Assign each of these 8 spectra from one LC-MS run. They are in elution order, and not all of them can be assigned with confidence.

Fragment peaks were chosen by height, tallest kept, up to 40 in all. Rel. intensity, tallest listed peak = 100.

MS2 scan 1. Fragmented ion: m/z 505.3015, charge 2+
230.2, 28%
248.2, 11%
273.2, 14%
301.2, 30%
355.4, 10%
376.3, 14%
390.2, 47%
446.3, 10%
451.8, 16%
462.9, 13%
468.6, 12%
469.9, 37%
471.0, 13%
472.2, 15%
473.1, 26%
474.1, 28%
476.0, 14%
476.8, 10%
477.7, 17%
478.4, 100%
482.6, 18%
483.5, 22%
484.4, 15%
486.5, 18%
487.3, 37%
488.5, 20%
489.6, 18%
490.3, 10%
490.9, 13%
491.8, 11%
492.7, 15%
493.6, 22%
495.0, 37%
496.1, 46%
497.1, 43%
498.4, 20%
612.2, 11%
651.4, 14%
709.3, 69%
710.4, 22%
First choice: (tmt)-APPGVPSR
Match confidence: 35%
Fragment ions: a1 273.2; b1 301.2; y7++ 355.4; b3 495.0; parent-H2O++ 496.1; y6 612.2; b5 651.4; y7 709.3; y7 M+1 710.4

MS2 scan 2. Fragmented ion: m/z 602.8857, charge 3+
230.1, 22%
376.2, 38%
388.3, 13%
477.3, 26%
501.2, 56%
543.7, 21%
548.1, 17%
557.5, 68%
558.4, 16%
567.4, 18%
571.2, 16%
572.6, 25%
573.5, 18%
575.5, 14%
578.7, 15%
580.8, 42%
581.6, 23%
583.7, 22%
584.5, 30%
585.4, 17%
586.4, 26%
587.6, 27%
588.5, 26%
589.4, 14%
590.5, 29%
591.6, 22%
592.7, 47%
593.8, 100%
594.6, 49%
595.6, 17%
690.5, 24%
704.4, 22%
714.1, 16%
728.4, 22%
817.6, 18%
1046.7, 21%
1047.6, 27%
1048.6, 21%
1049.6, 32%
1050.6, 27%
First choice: none found

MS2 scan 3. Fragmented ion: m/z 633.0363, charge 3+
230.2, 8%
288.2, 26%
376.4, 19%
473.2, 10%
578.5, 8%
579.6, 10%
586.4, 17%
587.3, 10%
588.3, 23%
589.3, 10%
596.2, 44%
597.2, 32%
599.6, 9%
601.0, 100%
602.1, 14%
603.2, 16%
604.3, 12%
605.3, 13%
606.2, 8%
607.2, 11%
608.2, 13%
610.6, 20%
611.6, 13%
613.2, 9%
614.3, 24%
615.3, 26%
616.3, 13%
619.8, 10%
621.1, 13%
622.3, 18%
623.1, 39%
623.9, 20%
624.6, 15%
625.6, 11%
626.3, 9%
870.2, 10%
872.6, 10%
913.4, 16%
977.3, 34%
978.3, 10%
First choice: unidentified

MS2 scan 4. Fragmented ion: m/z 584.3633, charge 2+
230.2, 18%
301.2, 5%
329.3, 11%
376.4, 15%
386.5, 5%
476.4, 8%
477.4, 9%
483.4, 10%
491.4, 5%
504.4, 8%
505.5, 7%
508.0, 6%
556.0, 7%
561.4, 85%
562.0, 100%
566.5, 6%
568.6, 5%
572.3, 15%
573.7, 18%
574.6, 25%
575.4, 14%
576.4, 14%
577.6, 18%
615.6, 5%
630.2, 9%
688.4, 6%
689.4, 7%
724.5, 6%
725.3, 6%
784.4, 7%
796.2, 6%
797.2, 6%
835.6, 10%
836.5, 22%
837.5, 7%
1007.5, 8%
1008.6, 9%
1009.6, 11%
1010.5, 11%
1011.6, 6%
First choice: unknown

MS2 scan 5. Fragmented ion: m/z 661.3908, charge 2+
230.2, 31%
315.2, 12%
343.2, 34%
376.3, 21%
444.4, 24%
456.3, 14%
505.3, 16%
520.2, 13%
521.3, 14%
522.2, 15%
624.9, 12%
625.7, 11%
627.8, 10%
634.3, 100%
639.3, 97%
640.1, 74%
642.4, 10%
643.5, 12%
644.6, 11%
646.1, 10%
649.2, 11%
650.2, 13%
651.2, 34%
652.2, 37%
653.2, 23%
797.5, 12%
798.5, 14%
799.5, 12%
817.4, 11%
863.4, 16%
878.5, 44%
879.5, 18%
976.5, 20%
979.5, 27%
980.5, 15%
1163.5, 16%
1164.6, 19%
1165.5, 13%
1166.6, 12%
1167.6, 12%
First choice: (tmt)-ITPFEEK(tmt)
Match confidence: 75%
Fragment ions: a1 315.2; b1 343.2; y1 376.3; b2 444.4; y2 505.3; y3 634.3; parent-H2O++ 652.2; b5 817.4; y5 878.5; y5 M+1 879.5; y6 979.5; y6 M+1 980.5

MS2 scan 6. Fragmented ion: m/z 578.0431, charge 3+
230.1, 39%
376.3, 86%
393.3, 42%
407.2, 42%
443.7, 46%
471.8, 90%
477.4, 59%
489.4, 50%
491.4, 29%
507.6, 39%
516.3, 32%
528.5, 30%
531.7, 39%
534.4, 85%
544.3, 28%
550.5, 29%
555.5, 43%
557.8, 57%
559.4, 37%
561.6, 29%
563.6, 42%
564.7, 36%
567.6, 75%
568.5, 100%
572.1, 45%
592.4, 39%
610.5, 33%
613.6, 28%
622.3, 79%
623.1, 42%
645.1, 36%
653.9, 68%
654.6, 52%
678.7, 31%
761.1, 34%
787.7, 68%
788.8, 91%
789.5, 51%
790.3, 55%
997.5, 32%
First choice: (tmt)-K(tmt)LLEATELK(tmt)
Match confidence: 90%
Calculated monoisotopic mass: 1731.1115 Da | Cleavages seen: 5 of 8
Fragment ions: y1 376.3; b4++ 471.8; y2 489.4; b5++ 507.6; b6++ 557.8; a1 559.4; parent-H2O+++ 572.1; b7-H2O++ 613.6; b7++ 622.3

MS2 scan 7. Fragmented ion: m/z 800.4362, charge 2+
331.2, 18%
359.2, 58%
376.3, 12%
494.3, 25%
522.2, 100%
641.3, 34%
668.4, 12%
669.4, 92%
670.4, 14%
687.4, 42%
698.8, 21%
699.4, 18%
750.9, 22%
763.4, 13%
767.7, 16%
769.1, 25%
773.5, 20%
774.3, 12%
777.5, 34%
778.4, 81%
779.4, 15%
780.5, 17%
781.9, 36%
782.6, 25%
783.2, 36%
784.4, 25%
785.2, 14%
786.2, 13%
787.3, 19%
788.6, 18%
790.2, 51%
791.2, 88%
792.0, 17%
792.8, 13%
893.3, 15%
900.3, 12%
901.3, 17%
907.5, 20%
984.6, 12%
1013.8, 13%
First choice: not identified

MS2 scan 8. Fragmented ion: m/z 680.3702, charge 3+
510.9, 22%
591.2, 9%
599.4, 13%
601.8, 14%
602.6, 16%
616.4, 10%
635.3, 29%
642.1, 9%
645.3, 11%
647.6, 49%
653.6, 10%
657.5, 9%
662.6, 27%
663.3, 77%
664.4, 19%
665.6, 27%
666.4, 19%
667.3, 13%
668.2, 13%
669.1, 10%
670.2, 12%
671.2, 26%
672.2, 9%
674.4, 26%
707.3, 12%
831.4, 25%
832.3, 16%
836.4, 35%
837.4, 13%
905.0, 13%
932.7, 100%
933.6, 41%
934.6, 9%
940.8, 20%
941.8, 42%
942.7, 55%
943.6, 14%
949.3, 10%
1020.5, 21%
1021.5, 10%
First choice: no reliable match

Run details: Biological source: Mus musculus. The sample: method: TMT labelled, phosphopeptide enrichment, LC-MS/MS. The digestion used trypsin. Fragmented by CID. Fragment m/z values are accurate only to about 0.5.